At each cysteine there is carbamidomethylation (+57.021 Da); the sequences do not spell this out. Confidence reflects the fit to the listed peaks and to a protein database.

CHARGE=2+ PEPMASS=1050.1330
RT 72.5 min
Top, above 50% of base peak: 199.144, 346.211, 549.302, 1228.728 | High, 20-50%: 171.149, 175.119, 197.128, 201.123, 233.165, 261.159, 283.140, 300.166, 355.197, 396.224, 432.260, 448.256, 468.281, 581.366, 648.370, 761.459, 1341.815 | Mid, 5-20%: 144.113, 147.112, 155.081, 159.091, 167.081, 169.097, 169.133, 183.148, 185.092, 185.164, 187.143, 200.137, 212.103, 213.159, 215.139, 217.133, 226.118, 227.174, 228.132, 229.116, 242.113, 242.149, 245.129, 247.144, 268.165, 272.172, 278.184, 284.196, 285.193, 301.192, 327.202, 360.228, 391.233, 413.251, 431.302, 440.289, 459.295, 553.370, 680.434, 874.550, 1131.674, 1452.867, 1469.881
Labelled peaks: nothing assigned
Match: no peptide assigned

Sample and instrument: Digest: trypsin. For these spectra the fragmentation method was HCD.